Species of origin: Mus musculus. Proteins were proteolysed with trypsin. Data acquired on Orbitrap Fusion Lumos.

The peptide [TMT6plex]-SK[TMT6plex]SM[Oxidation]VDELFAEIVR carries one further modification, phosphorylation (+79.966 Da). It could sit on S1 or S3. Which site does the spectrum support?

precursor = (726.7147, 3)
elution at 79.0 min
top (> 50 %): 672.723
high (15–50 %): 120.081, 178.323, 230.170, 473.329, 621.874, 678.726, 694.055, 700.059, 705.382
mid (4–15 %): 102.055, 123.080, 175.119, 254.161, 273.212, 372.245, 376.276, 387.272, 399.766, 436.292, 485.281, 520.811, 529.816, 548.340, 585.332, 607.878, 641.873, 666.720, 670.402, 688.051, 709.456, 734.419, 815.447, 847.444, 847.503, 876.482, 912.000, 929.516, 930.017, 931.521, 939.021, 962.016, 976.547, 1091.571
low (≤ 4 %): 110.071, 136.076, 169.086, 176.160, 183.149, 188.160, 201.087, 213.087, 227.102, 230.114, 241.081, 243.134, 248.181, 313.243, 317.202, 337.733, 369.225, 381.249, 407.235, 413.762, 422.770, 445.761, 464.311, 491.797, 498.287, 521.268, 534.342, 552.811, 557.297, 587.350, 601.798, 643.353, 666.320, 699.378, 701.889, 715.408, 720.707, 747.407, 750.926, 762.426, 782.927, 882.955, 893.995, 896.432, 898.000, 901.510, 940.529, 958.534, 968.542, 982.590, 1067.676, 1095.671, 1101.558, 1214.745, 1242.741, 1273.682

The ions b1 at 317.202 and b2^2+ at 337.733 fit S3 and not S1. The modification is on S3: [TMT6plex]-SK[TMT6plex]S[Phospho]M[Oxidation]VDELFAEIVR.

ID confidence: firm, 98%
Fragment annotation:
ion	m/z
y1	175.119
y3	387.272
y5	587.350
y6	734.419
y7	847.503
y8	976.547
y9	1091.571
b1	317.202
b2^2+	337.733
b6^2+	601.798
b7^2+	666.320
b11^2+	896.432
y8-18	958.534
y11-64	1273.682
b3-98^2+	372.245
b4-98^2+	445.761
b6-98^2+	552.811
b9-98^2+	747.407
b10-98^2+	782.927
b11-98^2+	847.444
p-98^3+	694.055
p-64^3+	705.382
p-18^3+	720.707
E immonium	102.055
F immonium	120.081
tag ion	230.170